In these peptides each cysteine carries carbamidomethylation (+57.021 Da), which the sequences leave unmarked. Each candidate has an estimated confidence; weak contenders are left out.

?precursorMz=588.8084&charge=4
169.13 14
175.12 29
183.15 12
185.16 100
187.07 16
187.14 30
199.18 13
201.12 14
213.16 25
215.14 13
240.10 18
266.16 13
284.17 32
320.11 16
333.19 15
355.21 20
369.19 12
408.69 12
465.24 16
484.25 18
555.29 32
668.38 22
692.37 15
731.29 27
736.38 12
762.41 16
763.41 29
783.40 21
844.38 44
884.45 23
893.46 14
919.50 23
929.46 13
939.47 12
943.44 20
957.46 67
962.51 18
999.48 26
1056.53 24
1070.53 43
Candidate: LVGEGERSDLLLADTDLAEAHK
Match confidence: 0.99
Modified residues: none; Precursor mass error: +3.2 ppm; Backbone bonds with an ion: 12 of 21; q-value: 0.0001; Source protein: Ubiquitin carboxyl-terminal hydrolase (ubh-2, Q8MNY0); Organism: Caenorhabditis elegans; Residues the ladder does not order: L1-V2, G3-D9, H21-K22
Annotation:
185.16,a2
1070.53,y10
555.29,y5
284.17,y2
999.48,y9
213.16,b2
1056.53,b10
884.45,y8
668.38,y6
783.40,y7
943.44,b9
355.21,y3
484.25,y4
187.07,internal GE
266.16,y2-18

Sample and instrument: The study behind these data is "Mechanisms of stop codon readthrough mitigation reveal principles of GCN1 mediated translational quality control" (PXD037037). Species in the dataset: Caenorhabditis elegans and Homo sapiens. Proteins were subjected to digestion with trypsin. The peptide ions were fragmented by HCD; the mass spectrometer was Q Exactive HF.